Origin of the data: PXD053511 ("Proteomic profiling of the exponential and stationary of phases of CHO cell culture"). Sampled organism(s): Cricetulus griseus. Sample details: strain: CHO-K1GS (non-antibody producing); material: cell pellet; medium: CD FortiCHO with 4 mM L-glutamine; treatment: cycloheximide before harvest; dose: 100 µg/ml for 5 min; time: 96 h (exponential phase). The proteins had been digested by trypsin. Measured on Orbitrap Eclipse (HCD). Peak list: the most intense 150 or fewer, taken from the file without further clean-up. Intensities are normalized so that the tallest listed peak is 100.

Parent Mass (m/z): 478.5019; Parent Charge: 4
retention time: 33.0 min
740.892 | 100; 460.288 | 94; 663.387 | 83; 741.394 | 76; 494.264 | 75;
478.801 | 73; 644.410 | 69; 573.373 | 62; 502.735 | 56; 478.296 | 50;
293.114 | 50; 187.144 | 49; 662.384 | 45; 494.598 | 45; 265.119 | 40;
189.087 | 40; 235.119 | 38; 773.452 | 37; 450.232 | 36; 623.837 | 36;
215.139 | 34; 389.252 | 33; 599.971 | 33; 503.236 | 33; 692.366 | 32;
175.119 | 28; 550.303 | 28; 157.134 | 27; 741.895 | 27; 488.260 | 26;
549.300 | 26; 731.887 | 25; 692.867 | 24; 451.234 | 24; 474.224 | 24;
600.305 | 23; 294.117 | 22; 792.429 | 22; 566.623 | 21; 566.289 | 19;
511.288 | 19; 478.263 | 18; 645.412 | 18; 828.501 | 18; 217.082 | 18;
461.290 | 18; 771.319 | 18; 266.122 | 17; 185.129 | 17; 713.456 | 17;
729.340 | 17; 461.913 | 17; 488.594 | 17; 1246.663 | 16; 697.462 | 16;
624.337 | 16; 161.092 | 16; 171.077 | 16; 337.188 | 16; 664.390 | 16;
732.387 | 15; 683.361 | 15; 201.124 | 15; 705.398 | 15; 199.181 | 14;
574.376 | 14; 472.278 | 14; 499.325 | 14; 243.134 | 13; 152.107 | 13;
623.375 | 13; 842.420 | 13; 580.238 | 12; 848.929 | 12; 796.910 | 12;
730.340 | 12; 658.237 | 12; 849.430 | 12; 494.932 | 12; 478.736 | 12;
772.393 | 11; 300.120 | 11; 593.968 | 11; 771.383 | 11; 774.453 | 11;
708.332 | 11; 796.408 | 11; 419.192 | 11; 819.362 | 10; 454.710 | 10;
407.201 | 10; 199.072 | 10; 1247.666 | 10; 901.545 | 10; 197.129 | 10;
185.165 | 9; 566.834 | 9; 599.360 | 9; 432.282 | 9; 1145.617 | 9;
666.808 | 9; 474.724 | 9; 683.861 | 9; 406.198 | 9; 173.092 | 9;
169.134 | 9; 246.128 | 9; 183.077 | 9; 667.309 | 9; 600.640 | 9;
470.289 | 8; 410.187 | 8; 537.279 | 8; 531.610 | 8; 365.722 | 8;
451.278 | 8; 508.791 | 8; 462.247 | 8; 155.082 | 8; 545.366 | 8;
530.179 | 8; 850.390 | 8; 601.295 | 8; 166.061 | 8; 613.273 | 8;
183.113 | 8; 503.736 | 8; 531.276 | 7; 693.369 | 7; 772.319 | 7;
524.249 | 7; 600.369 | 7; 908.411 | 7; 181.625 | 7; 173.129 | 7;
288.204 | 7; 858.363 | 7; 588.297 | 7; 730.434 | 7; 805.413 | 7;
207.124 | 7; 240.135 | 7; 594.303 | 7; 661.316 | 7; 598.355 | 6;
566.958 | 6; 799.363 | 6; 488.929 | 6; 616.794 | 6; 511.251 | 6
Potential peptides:
- LTSEPHTEDKEALATIR	99%
Modified residues: none
Calculated mass: 1909.9745 Da
Precursor error: +2.1 ppm
Share of listed intensity explained: 52%
Order not fixed by the main ion series: none
Peak assignments: 175.119 [y1+], 288.204 [y2+], 389.252 [y3+], 460.288 [y4+], 573.373 [y5+], 644.410 [y6+], 773.452 [y7+], 901.545 [y8+], 451.278 [y8++], 508.791 [y9++], 1145.617 [y10+], 1246.663 [y11+], 623.837 [y11++], 692.366 [y12++], 461.913 [y12+++], 740.892 [y13++], 494.264 [y13+++], 805.413 [y14++], 537.279 [y14+++], 848.929 [y15++], 566.289 [y15+++], 599.971 [y16+++], 215.139 [b2+], 683.361 [y12-H2O++], 731.887 [y13-H2O++], 796.408 [y14-H2O++], 197.129 [b2-H2O+], 187.144 [a2+], 155.082 [internal-AT-H2O], 157.134 [internal-AL-CO], 161.092 [internal-TS-CO], 171.077 [internal-TS-H2O], 173.092 [internal-AT], 185.129 [internal-AL], 189.087 [internal-TS], 199.072 [internal-SE-H2O], 207.124 [internal-PH-CO], 217.082 [internal-SE], 235.119 [internal-PH], 580.238 [internal-PHTED], 708.332 [internal-PHTEDK], 461.290 [y4+ 13C], 462.247 [y12+++ 13C], 494.598 [y13+++ 13C], 494.932 [y13+++ 13C2], 566.623 [y15+++ 13C], 566.958 [y15+++ 13C2], 574.376 [y5+ 13C], 600.305 [y16+++ 13C], 600.640 [y16+++ 13C2], 624.337 [y11++ 13C], 645.412 [y6+ 13C], 683.861 [y12-H2O++ 13C], 692.867 [y12++ 13C], 693.369 [y12++ 13C2], 732.387 [y13-H2O++ 13C], 741.394 [y13++ 13C], 741.895 [y13++ 13C2], 774.453 [y7+ 13C], 796.910 [y14-H2O++ 13C], 849.430 [y15++ 13C], 1247.666 [y11+ 13C]
Probable co-eluting peptide: YELVTSSR, charge 2, m/z 477.75; its peaks: 293.114 [b2+], 406.198 [b3+], 450.232 [y4+], 549.300 [y5+], 662.384 [y6+]